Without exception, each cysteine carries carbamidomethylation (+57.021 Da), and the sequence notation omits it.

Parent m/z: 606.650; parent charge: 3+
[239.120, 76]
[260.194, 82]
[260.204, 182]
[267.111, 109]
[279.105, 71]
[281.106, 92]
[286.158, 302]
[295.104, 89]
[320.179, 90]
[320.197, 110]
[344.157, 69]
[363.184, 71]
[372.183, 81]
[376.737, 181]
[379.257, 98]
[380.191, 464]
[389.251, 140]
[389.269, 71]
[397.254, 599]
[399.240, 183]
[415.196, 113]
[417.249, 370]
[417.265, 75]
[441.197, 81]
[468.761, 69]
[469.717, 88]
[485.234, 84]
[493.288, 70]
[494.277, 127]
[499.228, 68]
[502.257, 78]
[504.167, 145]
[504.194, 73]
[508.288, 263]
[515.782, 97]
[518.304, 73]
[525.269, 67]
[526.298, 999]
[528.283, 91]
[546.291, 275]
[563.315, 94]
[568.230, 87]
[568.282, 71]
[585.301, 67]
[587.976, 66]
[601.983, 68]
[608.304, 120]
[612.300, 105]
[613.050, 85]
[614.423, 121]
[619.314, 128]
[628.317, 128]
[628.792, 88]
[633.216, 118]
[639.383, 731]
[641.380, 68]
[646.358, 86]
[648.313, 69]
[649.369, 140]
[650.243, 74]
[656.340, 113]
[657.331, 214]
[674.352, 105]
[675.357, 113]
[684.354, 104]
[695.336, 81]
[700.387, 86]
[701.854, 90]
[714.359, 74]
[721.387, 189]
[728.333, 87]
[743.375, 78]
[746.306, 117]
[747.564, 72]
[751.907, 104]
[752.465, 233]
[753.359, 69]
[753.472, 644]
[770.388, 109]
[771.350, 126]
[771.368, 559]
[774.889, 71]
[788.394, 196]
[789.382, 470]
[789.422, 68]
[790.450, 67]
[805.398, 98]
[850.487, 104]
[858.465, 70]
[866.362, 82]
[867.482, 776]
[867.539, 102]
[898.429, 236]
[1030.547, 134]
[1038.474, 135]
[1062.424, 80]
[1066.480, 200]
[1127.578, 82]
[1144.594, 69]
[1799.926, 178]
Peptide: [Formyl]-FKLEQNYDLIEHLK (prob. 0.85); something unlisted (prob. 0.15)
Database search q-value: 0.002 | Neutral mass: 1816.928 Da
Explained peaks: [(260.19, "y2"), (267.11, "EH internal"), (286.16, "b2-H2O"), (320.20, "y5^2"), (376.74, "y6^2"), (380.19, "IEH internal"), (389.25, "a3"), (397.25, "y3"), (399.24, "b3-H2O"), (417.25, "b3"), (485.23, "LEQN internal"), (508.29, "y4-H2O"), (515.78, "y8^2"), (526.30, "y4"), (528.28, "b4-H2O"), (546.29, "b4"), (628.32, "y10-NH3^2"), (639.38, "y5"), (646.36, "a5"), (656.34, "b5-H2O"), (657.33, "b5-NH3"), (674.35, "b5"), (752.47, "y6"), (770.39, "b6-H2O"), (771.37, "b6-NH3"), (788.39, "b6"), (867.48, "y7"), (1030.55, "y8"), (1066.48, "b8"), (1127.58, "y9-NH3"), (1144.59, "y9")]

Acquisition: Cleavage enzyme: trypsin. Measured on timsTOF Pro.